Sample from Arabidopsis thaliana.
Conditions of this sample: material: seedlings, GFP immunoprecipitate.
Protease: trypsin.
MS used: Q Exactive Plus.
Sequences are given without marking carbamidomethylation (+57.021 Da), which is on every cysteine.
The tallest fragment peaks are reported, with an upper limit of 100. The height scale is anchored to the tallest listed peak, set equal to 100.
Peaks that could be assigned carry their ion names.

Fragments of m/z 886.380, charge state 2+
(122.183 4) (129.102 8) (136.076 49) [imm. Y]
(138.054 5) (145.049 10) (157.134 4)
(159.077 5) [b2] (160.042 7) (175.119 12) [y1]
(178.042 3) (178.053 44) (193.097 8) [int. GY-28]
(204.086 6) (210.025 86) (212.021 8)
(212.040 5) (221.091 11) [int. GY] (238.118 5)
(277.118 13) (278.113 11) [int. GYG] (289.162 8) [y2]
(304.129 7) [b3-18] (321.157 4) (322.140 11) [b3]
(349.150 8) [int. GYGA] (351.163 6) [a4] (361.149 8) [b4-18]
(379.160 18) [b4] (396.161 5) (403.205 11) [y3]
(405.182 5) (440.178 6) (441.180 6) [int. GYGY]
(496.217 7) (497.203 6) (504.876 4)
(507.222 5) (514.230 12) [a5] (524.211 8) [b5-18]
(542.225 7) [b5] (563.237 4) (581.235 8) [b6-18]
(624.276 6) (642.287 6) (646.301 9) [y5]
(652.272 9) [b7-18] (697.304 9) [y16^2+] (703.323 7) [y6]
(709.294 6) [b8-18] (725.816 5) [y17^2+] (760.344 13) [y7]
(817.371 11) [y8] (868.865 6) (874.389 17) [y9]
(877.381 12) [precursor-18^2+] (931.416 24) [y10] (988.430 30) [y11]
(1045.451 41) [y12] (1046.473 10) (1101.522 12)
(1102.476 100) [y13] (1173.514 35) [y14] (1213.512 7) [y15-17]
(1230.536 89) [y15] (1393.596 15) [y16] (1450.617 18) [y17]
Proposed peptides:
  TGYGYGAGGGGGGGGGWNNR 99%
Molecular formula: C74H102N26O26; Measured neutral mass: 1770.745 Da